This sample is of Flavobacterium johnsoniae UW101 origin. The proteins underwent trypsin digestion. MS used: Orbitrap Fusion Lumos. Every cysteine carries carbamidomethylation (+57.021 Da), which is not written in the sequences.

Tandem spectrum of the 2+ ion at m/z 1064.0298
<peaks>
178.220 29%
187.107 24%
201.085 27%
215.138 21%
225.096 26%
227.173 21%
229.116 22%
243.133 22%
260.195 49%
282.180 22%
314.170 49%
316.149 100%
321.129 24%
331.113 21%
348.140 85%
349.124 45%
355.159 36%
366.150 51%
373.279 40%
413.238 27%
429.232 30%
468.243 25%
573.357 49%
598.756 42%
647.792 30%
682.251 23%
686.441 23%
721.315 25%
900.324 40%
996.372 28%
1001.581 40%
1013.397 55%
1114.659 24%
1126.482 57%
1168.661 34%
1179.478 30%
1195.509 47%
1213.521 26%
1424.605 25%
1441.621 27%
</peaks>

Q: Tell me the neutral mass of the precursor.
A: 2126.045 Da, which is the difference m/z − 1.00728 multiplied by 2.

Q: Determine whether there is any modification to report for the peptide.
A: Yes; dioxidation on W7.

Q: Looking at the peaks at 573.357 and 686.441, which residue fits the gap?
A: The step is 113.084; leucine or isoleucine (L/I) has residue mass 113.084 and matches it.

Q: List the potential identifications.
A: NNHSNDW(diox)LLSVEIAELLK
Match probability: 90%

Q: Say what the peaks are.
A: {"internal SV": 187.107, "internal AE": 201.085, "internal EI-CO": 215.138, "internal HS": 225.096, "internal LL": 227.173, "internal VE": 229.116, "internal EI": 243.133, "y(2)": 260.195, "internal EIA": 314.170, "internal SVE": 316.149, "b(3)-H2O": 348.140, "b(3)-NH3": 349.124, "b(3)": 366.150, "y(3)": 373.279, "internal VEIA": 413.238, "internal LSVE": 429.232, "y(5)": 573.357, "b(11)-H2O++": 647.792, "b(6)": 682.251, "y(6)": 686.441, "b(12)++": 721.315, "b(7)": 900.324, "b(8)-NH3": 996.372, "y(9)": 1001.581, "b(8)": 1013.397, "y(10)": 1114.659, "b(9)": 1126.482, "b(10)-H2O": 1195.509, "b(10)": 1213.521, "b(12)-NH3": 1424.605, "b(12)": 1441.621}

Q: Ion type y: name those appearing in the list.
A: y2, y3, y5, y6, y9 and y10.

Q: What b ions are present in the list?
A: b3, b6, b7, b8, b9, b10 and b12.

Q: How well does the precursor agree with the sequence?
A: Calculation gives m/z 1064.0395, hence an error of -9.1 ppm.

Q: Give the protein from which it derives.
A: Aromatic amino acid hydroxylase (Fjoh_1902, A5FIM7), residues 526 to 543.